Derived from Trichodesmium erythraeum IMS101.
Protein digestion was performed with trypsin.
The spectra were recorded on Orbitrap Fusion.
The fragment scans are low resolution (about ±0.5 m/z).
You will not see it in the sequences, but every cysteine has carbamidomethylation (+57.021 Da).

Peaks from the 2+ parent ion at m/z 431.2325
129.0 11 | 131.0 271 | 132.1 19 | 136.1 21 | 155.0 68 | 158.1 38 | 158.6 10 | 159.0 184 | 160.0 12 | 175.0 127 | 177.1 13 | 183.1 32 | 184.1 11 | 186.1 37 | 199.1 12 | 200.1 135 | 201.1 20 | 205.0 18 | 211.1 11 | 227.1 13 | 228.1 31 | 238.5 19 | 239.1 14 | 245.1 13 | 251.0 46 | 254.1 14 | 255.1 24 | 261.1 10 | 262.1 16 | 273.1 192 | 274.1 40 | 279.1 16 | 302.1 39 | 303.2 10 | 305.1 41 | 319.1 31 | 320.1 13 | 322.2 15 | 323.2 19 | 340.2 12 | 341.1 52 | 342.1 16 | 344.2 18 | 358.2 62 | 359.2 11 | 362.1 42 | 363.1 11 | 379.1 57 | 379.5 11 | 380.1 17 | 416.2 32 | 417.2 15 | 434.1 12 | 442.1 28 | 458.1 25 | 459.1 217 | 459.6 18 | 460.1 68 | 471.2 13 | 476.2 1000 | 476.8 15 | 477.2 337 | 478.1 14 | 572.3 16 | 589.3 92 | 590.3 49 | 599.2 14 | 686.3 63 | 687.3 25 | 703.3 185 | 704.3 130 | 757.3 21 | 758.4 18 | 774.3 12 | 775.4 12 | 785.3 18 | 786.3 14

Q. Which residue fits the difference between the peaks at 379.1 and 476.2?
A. It works out to 97.1, which fits proline (P) (residue mass 97.1).

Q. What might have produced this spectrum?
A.
- SANIPGFR | confident, 99%

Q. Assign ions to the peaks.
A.
ion	m/z
y4	476.2
a2	131.0
y4-NH3	459.1
b3	273.1
y6	703.3
b2	159.0
y1	175.0
y5	589.3
y6-NH3	686.3
a4	358.2
y3	379.1
y3-NH3	362.1
y2-NH3	305.1
y1-NH3	158.1
b7	687.3
b3-H2O	255.1
y7-NH3	757.3
y3-NH3 isotope	363.1

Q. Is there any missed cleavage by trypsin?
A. Zero.